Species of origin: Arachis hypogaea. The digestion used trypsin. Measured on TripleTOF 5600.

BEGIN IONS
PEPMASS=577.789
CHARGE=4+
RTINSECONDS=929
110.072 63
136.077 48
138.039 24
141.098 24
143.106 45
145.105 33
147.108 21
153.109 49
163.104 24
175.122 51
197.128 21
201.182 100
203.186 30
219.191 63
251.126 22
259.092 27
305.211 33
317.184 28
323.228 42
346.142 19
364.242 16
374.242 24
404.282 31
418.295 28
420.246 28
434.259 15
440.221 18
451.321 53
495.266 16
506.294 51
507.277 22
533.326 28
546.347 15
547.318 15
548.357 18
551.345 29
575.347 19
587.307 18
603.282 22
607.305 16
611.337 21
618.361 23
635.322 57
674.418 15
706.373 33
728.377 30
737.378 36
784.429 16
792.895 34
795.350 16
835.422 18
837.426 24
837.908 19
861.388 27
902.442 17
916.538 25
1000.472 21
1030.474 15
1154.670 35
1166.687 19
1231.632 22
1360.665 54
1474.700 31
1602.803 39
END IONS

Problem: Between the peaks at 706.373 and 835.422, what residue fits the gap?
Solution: A difference of 129.049 is observed; it matches glutamate (E), residue mass 129.043.

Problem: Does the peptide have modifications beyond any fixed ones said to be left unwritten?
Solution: Yes, list an iTRAQ 8-plex tag on the N-terminus.

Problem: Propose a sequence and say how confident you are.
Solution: {"[iTRAQ8plex]-SNEAEIETLREEYHQR": 0.99}

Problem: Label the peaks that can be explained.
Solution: 175.12: y1, 861.39: y6, 1231.63: y9, 1360.67: y10, 737.38: y11^2, 1602.80: y12, 837.43: y13^2, 506.29: b2, 635.32: b3, 706.37: b4, 835.42: b5, 1000.47: y7-NH3, 607.31: y9-H2O^2, 728.38: y11-H2O^2, 792.90: y12-H2O^2, 110.07: Imm-H, 136.08: Imm-Y